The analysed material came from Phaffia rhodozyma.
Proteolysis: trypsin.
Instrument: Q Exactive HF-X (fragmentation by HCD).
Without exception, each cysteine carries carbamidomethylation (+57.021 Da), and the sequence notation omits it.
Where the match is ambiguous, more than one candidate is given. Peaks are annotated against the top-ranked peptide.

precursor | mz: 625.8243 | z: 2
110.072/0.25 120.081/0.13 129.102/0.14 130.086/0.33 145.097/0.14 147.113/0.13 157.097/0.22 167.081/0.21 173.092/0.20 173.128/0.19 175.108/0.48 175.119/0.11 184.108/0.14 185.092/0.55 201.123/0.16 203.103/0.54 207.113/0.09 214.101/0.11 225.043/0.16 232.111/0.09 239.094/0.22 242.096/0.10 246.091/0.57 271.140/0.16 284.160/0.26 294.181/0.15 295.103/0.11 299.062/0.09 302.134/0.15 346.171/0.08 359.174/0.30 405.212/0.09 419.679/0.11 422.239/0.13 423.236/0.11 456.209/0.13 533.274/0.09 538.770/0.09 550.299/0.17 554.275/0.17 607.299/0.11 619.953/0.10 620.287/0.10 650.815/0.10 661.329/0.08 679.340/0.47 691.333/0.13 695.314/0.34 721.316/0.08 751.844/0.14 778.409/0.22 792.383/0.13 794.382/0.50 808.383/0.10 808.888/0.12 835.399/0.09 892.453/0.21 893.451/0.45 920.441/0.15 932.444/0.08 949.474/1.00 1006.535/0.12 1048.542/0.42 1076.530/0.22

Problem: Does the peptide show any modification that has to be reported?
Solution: Nope.

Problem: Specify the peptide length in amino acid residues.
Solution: Residues: 11.

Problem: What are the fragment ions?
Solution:
- 147.113: y1 +K
- 294.181: y2 +F
- 422.239: y3 +Q
- 550.299: y4 +Q
- 679.340: y5 +E
- 778.409: y6 +V
- 892.453: y7 +N
- 949.474: y8 +G
- 1048.542: y9 +V
- 203.103: b2 +TT
- 129.102: y1-H2O
- 130.086: y1-NH3
- 405.212: y3-NH3
- 533.274: y4-NH3
- 661.329: y5-H2O
- 932.444: y8-NH3
- 185.092: b2-H2O
- 284.160: b3-H2O
- 456.209: b5-NH3
- 175.108: a2
- 157.097: int. VG
- 173.128: int. TV-CO
- 201.123: int. TV
- 271.140: int. VGN
- 120.081: immonium F

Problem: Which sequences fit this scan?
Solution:
* TTVGNVEQQFK: 99%
Apparently also in the isolation window: QMLSDSHGVQTHMTFR [z=3] - y1 175.119, y3 423.236, y4 554.275, y5 691.333, y6 792.383, y7 920.441, y9 1076.530